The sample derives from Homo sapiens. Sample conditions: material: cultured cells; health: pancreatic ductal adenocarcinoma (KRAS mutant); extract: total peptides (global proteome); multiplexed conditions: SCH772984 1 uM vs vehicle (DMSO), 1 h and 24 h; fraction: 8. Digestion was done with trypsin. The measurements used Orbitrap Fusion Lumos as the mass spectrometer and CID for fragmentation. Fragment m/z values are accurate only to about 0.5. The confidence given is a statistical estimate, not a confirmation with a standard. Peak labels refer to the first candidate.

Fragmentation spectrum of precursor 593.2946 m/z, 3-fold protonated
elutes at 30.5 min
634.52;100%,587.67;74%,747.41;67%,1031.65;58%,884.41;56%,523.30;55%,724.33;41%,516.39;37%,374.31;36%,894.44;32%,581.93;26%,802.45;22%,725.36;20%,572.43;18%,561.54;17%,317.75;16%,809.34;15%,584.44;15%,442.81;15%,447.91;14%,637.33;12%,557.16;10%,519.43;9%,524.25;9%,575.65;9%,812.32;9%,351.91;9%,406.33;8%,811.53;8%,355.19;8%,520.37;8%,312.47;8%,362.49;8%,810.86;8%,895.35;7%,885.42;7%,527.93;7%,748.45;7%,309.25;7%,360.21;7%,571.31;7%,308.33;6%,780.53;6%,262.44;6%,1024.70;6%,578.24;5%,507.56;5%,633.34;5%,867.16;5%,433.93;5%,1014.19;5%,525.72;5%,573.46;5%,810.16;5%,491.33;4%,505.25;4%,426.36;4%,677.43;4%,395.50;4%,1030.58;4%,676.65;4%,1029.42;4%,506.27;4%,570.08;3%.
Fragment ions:
b3 634.52
prec-18^3 587.67
b4 747.41
y8 1031.65
y7 884.41
y4 523.30
y6 724.33
y8^2 516.39
b4^2 374.31
b5 894.44
b11^2 802.45
y6 isotope 725.36
b3^2 317.75
y7^2 442.81
b5^2 447.91
y5 637.33
y4 isotope 524.25
b1 406.33
b5 isotope 895.35
y7 isotope 885.42
b6^2 527.93
b4 isotope 748.45
b7^2 571.31
y4-18 505.25
y3 426.36
Likeliest peptide: [TMTpro]-TNNIFC[Carbamidomethyl]SNPNHR, confident, 99%
Modified residues: a TMTpro tag on the N-terminus and carbamidomethylation on C6 | Mass error: -1.7 ppm | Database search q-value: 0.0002 | Source protein: Protein PML (PML, P29590) | Protein positions: 184-195 | Protein's organism: Homo sapiens | Order taken from the database: N10-H11